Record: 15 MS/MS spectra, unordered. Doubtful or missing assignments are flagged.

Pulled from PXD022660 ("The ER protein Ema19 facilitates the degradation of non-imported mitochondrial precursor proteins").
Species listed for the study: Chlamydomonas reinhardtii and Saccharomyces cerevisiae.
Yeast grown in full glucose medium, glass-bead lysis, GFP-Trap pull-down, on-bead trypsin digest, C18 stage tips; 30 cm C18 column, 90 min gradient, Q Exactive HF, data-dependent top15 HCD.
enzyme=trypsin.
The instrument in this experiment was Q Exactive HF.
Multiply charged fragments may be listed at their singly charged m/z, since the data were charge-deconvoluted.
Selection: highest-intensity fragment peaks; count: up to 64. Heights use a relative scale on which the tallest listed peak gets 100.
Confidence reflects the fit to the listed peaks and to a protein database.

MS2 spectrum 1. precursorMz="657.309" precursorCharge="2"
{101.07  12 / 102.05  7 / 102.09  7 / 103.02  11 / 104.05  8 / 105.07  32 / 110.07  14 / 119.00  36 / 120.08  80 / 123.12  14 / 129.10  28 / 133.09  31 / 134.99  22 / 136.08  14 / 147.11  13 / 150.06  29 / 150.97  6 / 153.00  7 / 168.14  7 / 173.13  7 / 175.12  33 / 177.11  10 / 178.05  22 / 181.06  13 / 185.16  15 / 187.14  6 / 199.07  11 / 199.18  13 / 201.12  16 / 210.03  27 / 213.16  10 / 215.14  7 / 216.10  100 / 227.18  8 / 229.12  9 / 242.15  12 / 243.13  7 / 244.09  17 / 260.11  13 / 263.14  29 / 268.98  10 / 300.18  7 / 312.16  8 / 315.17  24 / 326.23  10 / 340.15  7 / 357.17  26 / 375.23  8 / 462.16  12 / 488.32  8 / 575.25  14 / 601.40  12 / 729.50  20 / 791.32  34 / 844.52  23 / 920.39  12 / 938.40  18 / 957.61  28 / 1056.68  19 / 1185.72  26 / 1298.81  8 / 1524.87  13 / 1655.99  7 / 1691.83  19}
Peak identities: imm(Q) at 101.07, imm(M) at 104.05, imm(F) at 120.08, y1+ at 150.06, y2+ at 263.14, b4+ at 462.16, b5+ at 575.25, b7+ at 791.32, b8-H2O+ at 920.39, b8+ at 938.40
Peptide: M(+15.99)ADQLTDFLIM
Assignment confidence: high
Modifications: oxidation on M1

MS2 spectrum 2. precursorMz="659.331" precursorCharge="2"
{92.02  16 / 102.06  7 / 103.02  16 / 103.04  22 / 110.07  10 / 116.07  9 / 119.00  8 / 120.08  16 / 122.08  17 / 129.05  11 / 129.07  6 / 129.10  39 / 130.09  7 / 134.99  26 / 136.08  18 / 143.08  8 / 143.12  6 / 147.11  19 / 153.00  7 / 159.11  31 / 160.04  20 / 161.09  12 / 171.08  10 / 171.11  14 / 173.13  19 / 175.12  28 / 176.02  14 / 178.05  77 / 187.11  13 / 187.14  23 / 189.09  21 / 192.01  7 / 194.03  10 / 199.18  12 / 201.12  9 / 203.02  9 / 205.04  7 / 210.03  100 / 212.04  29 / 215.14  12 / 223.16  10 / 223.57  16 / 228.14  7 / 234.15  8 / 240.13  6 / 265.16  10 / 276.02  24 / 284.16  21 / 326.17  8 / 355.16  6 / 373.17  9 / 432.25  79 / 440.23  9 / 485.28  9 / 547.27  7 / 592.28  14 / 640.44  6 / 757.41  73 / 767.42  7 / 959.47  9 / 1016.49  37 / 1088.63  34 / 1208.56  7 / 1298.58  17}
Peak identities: y1-H2O+ at 129.10, y1-NH3+ at 130.09, y1+ at 147.11, a2+ at 161.09, b2-H2O+ at 171.08, b2+ at 189.09, y2+ at 234.15, b3-H2O+ at 284.16, internal DPL at 326.17, internal LGSD at 373.17, y4+ at 432.25, y5+ at 547.27, y7+ at 757.41, y9+ at 959.47, y10+ at 1016.49
Peptide: STLGSDPLDPTSK
Assignment confidence: high
Modifications: none

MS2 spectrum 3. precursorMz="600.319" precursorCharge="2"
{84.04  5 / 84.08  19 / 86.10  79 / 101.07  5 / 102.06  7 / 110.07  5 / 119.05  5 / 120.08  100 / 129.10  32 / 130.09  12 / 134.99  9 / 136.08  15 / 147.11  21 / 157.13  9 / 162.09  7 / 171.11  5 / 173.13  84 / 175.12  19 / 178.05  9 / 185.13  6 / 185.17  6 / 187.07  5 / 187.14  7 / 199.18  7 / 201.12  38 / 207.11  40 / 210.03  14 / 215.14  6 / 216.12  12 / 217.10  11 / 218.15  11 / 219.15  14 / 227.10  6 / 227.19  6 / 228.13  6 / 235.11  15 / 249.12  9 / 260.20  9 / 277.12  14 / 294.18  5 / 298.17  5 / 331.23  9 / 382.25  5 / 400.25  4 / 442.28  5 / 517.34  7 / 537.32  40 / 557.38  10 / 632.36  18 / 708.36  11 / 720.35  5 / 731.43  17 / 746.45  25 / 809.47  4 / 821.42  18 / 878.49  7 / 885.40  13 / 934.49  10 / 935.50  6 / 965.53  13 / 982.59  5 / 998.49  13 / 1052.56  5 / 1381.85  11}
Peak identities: imm(K-NH3) at 84.08, imm(L/I) at 86.10, imm(F) at 120.08, y1-H2O+ at 129.10, y1-NH3+ at 130.09, y1+ at 147.11, internal IA-CO at 157.13, internal IA at 185.13, y2-NH3+ at 201.12, a2+ at 207.11, b2-H2O+ at 217.10, y2+ at 218.15, b2+ at 235.11, y3+ at 331.23, y5+ at 517.34, y6+ at 632.36, y7+ at 731.43, y8+ at 878.49, y9+ at 965.53, y10+ at 1052.56
Peptide: FSSFVDSVIAK
Assignment confidence: high
Modifications: none

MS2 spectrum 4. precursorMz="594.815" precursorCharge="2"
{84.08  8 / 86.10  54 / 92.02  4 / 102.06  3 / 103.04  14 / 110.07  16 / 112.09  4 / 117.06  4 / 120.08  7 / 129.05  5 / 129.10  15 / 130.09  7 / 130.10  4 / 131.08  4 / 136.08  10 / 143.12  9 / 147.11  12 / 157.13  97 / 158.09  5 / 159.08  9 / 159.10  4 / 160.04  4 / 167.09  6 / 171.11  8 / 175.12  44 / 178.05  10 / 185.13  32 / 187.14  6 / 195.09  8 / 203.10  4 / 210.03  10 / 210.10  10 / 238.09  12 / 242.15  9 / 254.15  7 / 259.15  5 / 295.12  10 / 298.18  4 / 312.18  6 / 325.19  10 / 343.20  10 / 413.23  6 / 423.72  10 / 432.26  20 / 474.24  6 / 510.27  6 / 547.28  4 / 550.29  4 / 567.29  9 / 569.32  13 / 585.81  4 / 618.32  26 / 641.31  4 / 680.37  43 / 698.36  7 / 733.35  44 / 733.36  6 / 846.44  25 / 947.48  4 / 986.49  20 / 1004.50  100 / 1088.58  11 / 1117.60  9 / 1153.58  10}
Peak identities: imm(K-NH3) at 84.08, imm(L/I) at 86.10, imm(E) at 102.06, imm(R-NH3) at 112.09, internal GT-CO at 131.08, internal IG-CO at 143.12, a2+ at 157.13, y1-NH3+ at 158.09, internal GT at 159.08, internal IG at 171.11, y1+ at 175.12, b2+ at 185.13, b3+ at 242.15, b4-H2O+ at 325.19, b4+ at 343.20, y7++ at 423.72, y3+ at 432.26, y8++ at 474.24, y4+ at 547.28, y10-H2O++ at 550.29, parent-H2O++ at 585.81, y5+ at 618.32, y6+ at 733.35, y7+ at 846.44, y8+ at 947.48, y9-H2O+ at 986.49, y9+ at 1004.50
Peptide: AIGTIDADKER
Assignment confidence: high
Modifications: none

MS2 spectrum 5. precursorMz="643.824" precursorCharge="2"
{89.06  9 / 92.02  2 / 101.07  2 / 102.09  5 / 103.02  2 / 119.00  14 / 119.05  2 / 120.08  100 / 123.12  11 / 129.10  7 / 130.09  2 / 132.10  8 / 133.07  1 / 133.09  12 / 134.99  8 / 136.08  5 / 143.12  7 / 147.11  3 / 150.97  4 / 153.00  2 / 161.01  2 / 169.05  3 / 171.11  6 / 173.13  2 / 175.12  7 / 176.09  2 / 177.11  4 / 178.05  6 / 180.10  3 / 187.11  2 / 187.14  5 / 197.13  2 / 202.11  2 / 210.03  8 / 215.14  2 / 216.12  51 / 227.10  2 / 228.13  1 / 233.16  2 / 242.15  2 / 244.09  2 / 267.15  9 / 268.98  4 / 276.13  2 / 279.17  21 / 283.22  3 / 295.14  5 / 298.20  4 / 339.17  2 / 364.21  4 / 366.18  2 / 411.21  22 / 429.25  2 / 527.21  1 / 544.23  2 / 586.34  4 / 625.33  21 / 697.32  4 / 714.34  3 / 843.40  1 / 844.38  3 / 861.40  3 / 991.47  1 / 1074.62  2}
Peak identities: imm(F) at 120.08, y1+ at 132.10, a2+ at 143.12, b2+ at 171.11, b3+ at 242.15, internal GAF at 276.13, y2+ at 279.17, b4-NH3+ at 339.17, internal AFF at 366.18, b8-NH3+ at 697.32, b8+ at 714.34, b9-H2O+ at 843.40, b9-NH3+ at 844.38, b9+ at 861.40
Peptide: AVANETGAFFFL
Assignment confidence: high
Modifications: none

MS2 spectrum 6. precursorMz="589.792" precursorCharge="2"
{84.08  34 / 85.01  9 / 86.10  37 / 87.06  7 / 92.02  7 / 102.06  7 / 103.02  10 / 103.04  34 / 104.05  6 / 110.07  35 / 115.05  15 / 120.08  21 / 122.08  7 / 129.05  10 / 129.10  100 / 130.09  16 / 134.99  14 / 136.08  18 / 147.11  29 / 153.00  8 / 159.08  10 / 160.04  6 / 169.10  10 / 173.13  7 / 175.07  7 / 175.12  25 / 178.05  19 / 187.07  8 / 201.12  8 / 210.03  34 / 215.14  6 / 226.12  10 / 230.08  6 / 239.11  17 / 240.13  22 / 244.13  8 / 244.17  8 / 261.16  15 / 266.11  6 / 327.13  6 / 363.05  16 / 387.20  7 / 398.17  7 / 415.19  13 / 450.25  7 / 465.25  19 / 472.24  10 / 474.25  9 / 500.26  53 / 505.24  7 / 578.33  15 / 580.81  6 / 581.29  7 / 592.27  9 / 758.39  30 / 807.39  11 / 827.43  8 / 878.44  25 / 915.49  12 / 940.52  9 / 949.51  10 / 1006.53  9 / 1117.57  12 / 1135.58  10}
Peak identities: imm(K-NH3) at 84.08, imm(L/I) at 86.10, imm(N) at 87.06, imm(E) at 102.06, imm(F) at 120.08, y1-H2O+ at 129.10, y1-NH3+ at 130.09, y1+ at 147.11, y2-NH3+ at 244.13, y2+ at 261.16, y4+ at 465.25, y5+ at 578.33, y7+ at 807.39, y8+ at 878.44, y9+ at 1006.53
Peptide: (+43.01)-EKANDIGFNK
Assignment confidence: fairly high
Modifications: carbamylation on the N-terminus

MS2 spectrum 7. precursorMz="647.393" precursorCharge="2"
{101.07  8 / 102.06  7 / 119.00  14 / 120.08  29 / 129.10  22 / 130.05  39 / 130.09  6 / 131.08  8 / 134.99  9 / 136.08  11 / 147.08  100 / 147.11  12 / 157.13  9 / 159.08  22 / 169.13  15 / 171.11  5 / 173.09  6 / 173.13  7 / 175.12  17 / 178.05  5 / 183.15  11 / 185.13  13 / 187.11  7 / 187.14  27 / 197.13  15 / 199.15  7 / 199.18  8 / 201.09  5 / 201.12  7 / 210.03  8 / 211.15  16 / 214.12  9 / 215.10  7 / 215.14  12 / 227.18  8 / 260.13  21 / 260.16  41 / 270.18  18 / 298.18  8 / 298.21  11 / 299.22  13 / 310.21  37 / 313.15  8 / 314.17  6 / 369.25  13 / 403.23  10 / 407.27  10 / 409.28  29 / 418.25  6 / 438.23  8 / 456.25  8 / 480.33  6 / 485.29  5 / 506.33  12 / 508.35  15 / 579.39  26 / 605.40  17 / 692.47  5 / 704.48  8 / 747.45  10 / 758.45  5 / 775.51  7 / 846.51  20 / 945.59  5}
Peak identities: imm(Q) at 101.07, y1-NH3+ at 130.05, a2+ at 131.08, y1+ at 147.08, b2+ at 159.08, b3+ at 260.13, y2+ at 260.16, internal VVA at 270.18, internal TPV at 298.18, internal VVV at 298.21, internal VPI at 310.21, y3-NH3+ at 314.17, internal VVVA at 369.25, internal PVPI at 407.27, internal VPIV at 409.28, b5-H2O+ at 438.23, b5+ at 456.25, internal PVPIV at 506.33, internal PIVVV at 508.35, internal PIVVVA at 579.39, internal PVPIVV at 605.40, b8-H2O+ at 747.45, b9-H2O+ at 846.51, b10-H2O+ at 945.59
Peptide: SATPVPIVVVALQ
Assignment confidence: medium

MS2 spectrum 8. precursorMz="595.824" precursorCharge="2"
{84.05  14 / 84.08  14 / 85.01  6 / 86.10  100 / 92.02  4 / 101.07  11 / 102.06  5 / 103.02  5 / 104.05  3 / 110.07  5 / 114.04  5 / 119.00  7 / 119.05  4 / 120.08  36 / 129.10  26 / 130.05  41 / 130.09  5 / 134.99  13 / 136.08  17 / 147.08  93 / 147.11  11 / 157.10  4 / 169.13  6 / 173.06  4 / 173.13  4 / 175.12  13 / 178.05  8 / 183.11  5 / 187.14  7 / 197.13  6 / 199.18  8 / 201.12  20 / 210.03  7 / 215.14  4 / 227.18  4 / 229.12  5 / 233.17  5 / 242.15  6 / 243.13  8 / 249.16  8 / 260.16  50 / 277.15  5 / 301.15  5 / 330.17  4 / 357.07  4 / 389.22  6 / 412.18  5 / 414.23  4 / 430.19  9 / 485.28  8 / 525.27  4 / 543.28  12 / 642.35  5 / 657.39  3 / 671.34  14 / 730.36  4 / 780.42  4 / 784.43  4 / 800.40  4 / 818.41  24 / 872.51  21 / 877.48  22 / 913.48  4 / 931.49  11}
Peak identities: imm(E-H2O) at 84.05, imm(K-NH3) at 84.08, imm(L/I) at 86.10, imm(Q) at 101.07, imm(E) at 102.06, imm(F) at 120.08, y1-NH3+ at 130.05, y1+ at 147.08, b2+ at 173.06, internal LL-CO at 199.18, internal LL at 227.18, y2-H2O+ at 242.15, y2-NH3+ at 243.13, y2+ at 260.16, b3+ at 301.15, internal IQF at 389.22, b4-H2O+ at 412.18, b4+ at 430.19, b5-H2O+ at 525.27, b5+ at 543.28, b6+ at 671.34, b7-H2O+ at 800.40, b7+ at 818.41, b8-H2O+ at 913.48, b8+ at 931.49
Peptide: DGKEIQFLLQ
Assignment confidence: high
Modifications: none

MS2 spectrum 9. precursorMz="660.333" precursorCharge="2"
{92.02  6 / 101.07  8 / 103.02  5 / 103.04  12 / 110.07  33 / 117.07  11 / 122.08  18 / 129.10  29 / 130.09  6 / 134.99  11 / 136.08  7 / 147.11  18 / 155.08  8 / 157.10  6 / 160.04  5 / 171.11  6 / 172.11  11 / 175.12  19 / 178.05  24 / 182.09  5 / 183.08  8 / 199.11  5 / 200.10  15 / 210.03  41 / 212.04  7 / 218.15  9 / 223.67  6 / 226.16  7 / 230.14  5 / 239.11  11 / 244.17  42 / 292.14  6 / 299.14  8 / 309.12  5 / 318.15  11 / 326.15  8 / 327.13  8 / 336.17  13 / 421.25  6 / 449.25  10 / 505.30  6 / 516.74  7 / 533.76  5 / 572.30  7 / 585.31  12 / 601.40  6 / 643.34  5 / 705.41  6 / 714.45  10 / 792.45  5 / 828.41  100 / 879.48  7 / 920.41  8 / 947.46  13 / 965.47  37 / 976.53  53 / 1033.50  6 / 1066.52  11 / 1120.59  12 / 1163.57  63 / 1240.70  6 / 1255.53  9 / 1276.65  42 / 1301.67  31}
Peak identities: imm(Q) at 101.07, imm(H) at 110.07, a1+ at 129.10, y1-NH3+ at 130.09, y1+ at 147.11, b1+ at 157.10, a2+ at 226.16, y2+ at 244.17, internal PTH-H2O at 318.15, internal PTH at 336.17, y9++ at 533.76, y7+ at 828.41, y8-H2O+ at 947.46, y8+ at 965.47, y9+ at 1066.52, y10+ at 1163.57
Peptide: (+43.01)-IPTHPETEQPK
Assignment confidence: fairly high
Modifications: carbamylation on the N-terminus

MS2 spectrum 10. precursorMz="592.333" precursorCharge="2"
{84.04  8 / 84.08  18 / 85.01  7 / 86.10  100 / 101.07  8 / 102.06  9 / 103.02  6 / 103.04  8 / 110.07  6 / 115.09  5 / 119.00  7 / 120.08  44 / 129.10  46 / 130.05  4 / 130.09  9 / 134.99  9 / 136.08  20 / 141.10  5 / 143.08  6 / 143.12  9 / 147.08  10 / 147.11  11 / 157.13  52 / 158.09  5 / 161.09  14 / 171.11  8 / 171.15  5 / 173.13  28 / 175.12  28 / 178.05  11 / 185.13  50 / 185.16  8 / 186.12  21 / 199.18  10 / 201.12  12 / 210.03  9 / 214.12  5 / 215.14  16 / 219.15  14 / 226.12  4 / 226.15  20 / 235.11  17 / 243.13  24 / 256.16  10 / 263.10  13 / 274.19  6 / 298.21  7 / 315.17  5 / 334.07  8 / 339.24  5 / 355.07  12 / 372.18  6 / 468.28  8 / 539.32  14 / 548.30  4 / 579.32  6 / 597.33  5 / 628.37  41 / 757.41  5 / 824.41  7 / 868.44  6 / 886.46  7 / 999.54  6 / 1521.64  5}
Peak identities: imm(E-H2O) at 84.04, imm(K-NH3) at 84.08, imm(L/I) at 86.10, imm(E) at 102.06, y2-H2O+ at 143.08, a2+ at 157.13, y2+ at 161.09, b2+ at 185.13, b3+ at 298.21, internal PKL at 339.24, internal LEE at 372.18, internal EPKL at 468.28, internal PKLEA at 539.32, y10-NH3++ at 548.30, y6+ at 628.37, y7+ at 757.41, y8-H2O+ at 868.44, y8+ at 886.46, y9+ at 999.54
Peptide: ALLEEPKLEAA
Assignment confidence: high
Modifications: none

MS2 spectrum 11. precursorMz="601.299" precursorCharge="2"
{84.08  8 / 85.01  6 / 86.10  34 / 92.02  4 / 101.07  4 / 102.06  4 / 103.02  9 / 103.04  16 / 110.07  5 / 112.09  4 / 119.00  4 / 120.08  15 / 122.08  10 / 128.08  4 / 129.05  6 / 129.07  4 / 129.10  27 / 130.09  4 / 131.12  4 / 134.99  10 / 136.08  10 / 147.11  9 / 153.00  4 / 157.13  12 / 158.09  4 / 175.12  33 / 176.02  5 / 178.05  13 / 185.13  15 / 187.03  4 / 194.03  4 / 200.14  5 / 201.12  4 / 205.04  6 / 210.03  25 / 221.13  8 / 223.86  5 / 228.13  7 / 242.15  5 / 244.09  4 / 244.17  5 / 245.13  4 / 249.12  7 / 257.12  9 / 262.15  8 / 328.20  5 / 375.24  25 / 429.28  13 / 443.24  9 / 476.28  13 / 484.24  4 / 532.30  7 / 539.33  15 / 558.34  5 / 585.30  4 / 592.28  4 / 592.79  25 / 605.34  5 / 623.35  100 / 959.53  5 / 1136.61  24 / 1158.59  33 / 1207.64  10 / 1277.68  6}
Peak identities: -
Peptide: not identified

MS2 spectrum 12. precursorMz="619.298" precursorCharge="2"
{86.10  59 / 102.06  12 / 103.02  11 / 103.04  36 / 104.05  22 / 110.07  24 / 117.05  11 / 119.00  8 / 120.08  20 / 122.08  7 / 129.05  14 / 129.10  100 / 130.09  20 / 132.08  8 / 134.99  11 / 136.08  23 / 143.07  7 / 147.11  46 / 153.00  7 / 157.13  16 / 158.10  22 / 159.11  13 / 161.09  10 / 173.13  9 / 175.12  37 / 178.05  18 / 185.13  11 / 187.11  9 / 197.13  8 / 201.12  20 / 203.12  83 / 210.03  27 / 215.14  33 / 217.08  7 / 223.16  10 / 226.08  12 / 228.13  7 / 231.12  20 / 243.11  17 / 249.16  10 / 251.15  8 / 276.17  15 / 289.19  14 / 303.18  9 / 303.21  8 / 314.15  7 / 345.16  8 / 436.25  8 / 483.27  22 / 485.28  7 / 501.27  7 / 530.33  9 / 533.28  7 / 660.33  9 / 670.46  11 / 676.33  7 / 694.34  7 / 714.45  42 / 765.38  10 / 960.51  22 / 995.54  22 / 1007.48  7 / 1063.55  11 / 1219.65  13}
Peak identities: imm(E) at 102.06, imm(M) at 104.05, imm(F) at 120.08, y2+ at 161.09, a2+ at 203.12, b2+ at 231.12, y3+ at 289.19, b3+ at 345.16, y4+ at 436.25, y6-H2O+ at 676.33, y6+ at 694.34, y7+ at 765.38, y9+ at 1007.48
Peptide: MVNQAEEFKAA
Assignment confidence: fairly high
Modifications: none

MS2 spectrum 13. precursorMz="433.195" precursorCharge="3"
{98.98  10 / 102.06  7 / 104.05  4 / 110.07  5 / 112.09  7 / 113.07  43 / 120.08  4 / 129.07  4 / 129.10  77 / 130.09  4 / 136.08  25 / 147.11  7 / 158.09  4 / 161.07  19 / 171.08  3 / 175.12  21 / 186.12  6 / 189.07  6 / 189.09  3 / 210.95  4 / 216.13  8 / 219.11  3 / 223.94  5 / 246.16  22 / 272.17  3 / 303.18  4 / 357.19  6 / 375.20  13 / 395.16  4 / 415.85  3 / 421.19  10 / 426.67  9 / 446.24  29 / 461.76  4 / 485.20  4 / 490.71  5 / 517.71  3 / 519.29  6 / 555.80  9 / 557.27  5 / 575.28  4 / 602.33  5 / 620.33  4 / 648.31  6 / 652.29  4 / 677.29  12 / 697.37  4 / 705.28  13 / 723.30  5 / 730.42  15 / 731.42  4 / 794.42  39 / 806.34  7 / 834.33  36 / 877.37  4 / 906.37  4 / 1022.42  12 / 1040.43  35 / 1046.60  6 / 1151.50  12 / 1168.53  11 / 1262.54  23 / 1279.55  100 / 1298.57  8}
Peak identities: a1+ at 102.06, imm(R-NH3) at 112.09, y1-NH3+ at 158.09, y1+ at 175.12, y2+ at 246.16, y3-H2O+ at 357.19, y3+ at 375.20, b7++ at 426.67, y4+ at 446.24, y8++ at 485.20, b9-H2O++ at 517.71, y5-H2O+ at 557.27, y5+ at 575.28, b6-H2O+ at 705.28, b6+ at 723.30, b7-H2O+ at 834.33, y9-H2O+ at 1022.42, y9+ at 1040.43, y10-NH3+ at 1151.50, y10+ at 1168.53
Peptide: EKALNEEAEAR with a calcium ion in place of two protons (+37.947 Da); the site is not settled
Assignment confidence: fairly high

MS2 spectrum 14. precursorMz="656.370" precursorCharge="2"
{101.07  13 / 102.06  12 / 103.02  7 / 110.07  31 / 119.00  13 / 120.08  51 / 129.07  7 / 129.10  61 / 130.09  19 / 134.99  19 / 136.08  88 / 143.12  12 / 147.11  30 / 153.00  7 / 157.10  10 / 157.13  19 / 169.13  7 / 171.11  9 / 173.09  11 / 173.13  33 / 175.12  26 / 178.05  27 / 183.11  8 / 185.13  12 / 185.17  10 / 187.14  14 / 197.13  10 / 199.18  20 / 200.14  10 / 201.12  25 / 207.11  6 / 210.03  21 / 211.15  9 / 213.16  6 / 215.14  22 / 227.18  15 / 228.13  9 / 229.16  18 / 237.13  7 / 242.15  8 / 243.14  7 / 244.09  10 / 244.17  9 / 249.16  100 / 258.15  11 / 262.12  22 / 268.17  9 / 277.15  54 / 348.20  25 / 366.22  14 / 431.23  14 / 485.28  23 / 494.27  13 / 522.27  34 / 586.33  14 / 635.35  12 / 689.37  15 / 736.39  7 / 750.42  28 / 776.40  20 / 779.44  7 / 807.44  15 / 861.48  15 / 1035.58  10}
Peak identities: imm(E) at 102.06, imm(H) at 110.07, imm(Y) at 136.08, y2-H2O+ at 211.15, y2+ at 229.16, a2+ at 249.16, b2+ at 277.15, y3+ at 366.22, b4-H2O+ at 431.23, y7+ at 750.42, y10+ at 1035.58
Peptide: YIATIGVEVHPL
Assignment confidence: medium

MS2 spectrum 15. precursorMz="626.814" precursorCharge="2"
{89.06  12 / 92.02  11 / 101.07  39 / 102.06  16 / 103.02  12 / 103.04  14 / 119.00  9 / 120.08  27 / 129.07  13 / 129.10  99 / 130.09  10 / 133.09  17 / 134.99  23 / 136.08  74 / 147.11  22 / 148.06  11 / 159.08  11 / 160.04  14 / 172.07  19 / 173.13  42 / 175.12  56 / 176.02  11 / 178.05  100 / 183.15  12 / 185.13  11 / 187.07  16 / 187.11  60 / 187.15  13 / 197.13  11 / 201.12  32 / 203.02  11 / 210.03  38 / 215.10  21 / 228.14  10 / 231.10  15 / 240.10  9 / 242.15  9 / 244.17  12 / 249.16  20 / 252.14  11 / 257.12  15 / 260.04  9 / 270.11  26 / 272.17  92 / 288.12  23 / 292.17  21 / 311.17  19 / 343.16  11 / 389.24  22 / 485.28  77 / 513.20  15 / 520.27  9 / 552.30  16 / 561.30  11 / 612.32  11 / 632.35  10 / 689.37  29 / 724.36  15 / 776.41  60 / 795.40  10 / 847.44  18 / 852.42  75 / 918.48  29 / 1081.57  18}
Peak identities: imm(Y) at 136.08, a2+ at 159.08, y1+ at 175.12, b2+ at 187.07, b3-H2O+ at 270.11, b3+ at 288.12, y5+ at 561.30, y6+ at 724.36, y7+ at 795.40, y8+ at 852.42
Peptide: DATIGAYSALDR
Assignment confidence: high
Modifications: none